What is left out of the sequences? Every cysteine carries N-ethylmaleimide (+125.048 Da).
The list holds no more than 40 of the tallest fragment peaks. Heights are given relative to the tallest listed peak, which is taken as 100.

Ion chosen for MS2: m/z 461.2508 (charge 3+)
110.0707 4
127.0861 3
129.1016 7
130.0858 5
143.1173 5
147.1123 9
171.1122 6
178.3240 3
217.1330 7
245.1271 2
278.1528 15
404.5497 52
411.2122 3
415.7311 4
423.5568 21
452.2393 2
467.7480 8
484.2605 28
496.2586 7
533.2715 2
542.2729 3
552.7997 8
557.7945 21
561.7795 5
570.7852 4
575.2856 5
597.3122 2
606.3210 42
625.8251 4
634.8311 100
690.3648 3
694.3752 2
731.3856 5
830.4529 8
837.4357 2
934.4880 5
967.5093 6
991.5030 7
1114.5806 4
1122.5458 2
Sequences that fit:
#1 LGPFHVRPAEMK (confidence 0.99)
Mods: none | Theoretical neutral mass: 1380.7336 Da | Intensity explained: 86% | Cleavages seen: 9 of 11 | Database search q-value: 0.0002 | Measured neutral mass: 1380.731 Da | Residues the ladder does not order: P8-E10
Assigned peaks:
110.0707	immonium H
129.1016	y1-H2O
130.0858	y1-NH3
143.1173	a2
147.1123	y1
171.1122	b2
217.1330	PF-CO internal
245.1271	PF internal
278.1528	y2
404.5497	y10 3+
415.7311	y7 2+
423.5568	y11 3+
484.2605	y8 2+
552.7997	b10 2+
557.7945	y9 2+
575.2856	y5
597.3122	y10-H2O 2+
606.3210	y10 2+
625.8251	y11-H2O 2+
634.8311	y11 2+
731.3856	y6
830.4529	y7
967.5093	y8
1114.5806	y9

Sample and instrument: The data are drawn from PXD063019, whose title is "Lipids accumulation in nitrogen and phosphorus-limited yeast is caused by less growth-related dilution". Species listed for the study: Yarrowia lipolytica and Rhodotorula toruloides. Sample conditions: strain: IFO0880; material: cells; method: label-free data-dependent acquisition, Orbitrap Fusion Lumos. Digestion: trypsin. Fragment ions were generated by HCD.